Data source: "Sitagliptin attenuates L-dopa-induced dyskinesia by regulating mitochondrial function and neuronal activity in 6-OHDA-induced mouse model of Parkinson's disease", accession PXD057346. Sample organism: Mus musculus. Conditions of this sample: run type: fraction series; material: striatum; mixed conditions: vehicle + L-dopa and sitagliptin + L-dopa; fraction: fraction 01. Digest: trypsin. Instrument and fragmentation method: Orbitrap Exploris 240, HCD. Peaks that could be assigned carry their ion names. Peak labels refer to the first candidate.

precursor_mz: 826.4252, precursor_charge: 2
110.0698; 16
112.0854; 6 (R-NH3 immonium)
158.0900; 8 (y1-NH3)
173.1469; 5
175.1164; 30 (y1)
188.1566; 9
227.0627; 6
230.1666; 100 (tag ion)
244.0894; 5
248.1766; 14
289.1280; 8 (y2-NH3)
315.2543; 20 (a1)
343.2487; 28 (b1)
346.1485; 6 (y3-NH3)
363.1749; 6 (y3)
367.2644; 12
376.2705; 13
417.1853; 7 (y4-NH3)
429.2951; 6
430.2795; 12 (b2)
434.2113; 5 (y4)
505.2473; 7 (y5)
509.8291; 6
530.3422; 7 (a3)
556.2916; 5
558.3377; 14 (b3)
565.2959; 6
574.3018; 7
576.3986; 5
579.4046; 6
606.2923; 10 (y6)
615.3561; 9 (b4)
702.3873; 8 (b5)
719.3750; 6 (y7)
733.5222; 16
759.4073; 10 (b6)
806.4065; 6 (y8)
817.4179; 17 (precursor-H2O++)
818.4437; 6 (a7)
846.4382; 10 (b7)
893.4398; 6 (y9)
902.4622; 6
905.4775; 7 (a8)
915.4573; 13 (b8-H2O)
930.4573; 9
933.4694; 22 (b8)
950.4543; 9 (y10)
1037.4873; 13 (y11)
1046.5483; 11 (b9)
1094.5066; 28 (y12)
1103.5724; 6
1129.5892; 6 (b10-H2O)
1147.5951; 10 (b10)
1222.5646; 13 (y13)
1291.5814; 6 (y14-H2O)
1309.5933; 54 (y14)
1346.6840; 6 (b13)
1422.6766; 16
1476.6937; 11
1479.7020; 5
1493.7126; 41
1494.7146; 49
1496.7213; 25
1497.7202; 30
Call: [TMT6plex]-LSQGSGSSITAAGMR, probability 99%
Modified residues: a TMT 6/10/11-plex tag on the N-terminus
Theoretical neutral mass: 1650.8562 Da
Explained intensity: 62%
Bonds covered: 14 of 14
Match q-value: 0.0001
Protein match: Ras/Rap GTPase-activating protein SynGAP (Syngap1, F6SEU4)
Residues: 891-905
Organism: Mus musculus
Order not shown by the fragments: none